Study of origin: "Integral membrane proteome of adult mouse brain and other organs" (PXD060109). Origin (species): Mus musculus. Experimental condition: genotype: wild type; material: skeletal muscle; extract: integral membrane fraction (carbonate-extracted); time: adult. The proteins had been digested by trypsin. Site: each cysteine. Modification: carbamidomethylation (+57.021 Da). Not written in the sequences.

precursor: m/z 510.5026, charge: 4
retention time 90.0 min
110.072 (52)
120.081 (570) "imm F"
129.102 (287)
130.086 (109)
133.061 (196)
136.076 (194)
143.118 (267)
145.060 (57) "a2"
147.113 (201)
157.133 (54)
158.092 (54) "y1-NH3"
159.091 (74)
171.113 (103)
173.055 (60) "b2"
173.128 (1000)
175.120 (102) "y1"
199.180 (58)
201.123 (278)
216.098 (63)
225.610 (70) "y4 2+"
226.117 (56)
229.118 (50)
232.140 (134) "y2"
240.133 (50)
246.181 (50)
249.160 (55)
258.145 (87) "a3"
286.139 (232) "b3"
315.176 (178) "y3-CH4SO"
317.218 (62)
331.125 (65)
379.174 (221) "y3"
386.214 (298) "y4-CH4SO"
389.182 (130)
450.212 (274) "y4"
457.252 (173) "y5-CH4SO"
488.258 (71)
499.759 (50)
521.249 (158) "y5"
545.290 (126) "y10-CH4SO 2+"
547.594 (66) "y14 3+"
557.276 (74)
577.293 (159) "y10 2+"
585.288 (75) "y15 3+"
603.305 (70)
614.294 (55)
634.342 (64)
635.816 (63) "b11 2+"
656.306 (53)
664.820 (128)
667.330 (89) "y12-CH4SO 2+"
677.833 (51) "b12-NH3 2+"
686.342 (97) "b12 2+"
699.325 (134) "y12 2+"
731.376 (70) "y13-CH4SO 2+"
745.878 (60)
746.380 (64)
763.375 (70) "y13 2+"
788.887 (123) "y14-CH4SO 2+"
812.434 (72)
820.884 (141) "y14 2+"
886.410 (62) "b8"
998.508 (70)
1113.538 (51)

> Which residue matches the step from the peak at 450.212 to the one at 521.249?
The gap comes to 71.037. The residue that fits is alanine (A), residue mass 71.037.

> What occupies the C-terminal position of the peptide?
It is arginine (R).

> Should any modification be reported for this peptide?
Yes, modified as follows: oxidation on M16.

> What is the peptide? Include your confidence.
  DGIIDKEDLRDTFAAM(+15.99)GR: very strong

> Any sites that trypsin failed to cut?
Yes; the enzyme missed 2, after K6 and R10.

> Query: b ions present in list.
b2, b3, b8, b11 and b12.